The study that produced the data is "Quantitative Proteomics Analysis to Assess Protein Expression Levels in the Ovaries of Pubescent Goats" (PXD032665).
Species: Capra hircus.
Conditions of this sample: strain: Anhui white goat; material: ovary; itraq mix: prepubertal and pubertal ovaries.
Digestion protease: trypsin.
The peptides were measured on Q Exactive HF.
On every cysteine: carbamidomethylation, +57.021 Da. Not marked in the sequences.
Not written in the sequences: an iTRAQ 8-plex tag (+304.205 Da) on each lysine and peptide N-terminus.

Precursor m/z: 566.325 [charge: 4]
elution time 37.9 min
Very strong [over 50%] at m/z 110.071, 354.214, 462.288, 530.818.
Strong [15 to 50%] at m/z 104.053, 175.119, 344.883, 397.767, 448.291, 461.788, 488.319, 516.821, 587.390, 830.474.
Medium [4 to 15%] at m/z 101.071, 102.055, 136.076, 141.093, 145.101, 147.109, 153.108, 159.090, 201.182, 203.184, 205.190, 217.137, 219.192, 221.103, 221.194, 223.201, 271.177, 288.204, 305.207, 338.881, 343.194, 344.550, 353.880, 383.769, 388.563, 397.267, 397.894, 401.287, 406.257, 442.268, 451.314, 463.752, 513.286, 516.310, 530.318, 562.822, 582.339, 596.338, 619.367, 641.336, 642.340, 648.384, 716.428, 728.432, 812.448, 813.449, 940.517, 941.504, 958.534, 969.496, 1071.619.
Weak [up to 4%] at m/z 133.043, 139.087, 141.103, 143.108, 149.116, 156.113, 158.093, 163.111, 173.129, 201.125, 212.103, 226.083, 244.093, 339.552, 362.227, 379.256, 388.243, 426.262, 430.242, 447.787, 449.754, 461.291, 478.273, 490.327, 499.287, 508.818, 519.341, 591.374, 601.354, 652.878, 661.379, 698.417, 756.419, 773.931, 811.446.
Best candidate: GKEHMIQNEVSILR (prob. 99%)
PTMs: only the fixed ones
Chemical formula: C84[13C]14H168N28[15N]2O28S
Theoretical neutral mass: 2261.2775 Da
Source protein: Serine/threonine-protein kinase DCLK1 (DCLK1, A0A452FQ44)
Species: Capra hircus
Precursor neutral mass: 2261.271 Da
Order not fixed by the main ion series: G1-K2
Explained peaks: imm(Q) = 101.07, imm(E) = 102.06, imm(M) = 104.05, imm(H) = 110.07, y1-NH3 = 158.09, SI-CO internal = 173.13, y1 = 175.12, SI internal = 201.13, NE-H2O internal = 226.08, NE internal = 244.09, y2-NH3 = 271.18, y2 = 288.20, b4(3+) = 354.21, b2(2+) = 397.77, b5(3+) = 397.89, y3 = 401.29, b3(2+) = 462.29, b7(3+) = 478.27, y4 = 488.32, b4(2+) = 530.82, y5 = 587.39, b5(2+) = 596.34, b6(2+) = 652.88, y6-H2O = 698.42, y6 = 716.43, b8(2+) = 773.93, y7-H2O = 812.45, y7-NH3 = 813.45, y7 = 830.47, y8-H2O = 940.52, y8-NH3 = 941.50, y8 = 958.53, y9 = 1071.62